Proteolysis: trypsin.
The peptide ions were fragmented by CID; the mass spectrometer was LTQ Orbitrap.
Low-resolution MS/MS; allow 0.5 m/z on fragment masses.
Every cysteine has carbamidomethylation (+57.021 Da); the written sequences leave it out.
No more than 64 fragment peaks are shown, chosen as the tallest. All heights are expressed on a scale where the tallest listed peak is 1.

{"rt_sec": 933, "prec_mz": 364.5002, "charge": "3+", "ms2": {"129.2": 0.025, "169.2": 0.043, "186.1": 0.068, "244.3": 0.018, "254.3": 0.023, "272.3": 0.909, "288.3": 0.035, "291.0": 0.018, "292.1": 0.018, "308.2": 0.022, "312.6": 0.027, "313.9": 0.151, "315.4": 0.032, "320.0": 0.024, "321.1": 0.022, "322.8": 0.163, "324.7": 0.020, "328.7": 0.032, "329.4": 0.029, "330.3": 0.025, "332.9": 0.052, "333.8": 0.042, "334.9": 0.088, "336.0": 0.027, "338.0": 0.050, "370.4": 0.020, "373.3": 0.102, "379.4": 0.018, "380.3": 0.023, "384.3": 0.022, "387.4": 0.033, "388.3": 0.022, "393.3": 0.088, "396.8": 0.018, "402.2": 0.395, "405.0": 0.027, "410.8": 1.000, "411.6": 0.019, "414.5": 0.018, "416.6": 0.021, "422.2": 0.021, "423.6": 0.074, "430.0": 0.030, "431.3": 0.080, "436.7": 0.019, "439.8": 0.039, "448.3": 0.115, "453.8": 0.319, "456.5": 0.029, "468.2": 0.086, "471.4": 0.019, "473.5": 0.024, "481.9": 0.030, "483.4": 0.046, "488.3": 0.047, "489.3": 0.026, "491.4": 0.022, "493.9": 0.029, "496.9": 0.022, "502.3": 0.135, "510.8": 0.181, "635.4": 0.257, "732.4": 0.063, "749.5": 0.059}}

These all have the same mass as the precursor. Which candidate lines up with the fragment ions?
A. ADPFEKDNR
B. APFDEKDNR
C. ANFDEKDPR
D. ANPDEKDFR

The answer is C, ANFDEKDPR. Match counts for b and y ions: 4 for A, 5 for B, 10 for C and 5 for D.

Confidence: 99%
Ion assignments: 169.2 b2-NH3; 186.1 b2; 272.3 y2; 313.9 y5-H2O++; 322.8 y5++; 380.3 y6++; 387.4 y3; 410.8 b7++; 448.3 b4; 453.8 y7++; 510.8 y8++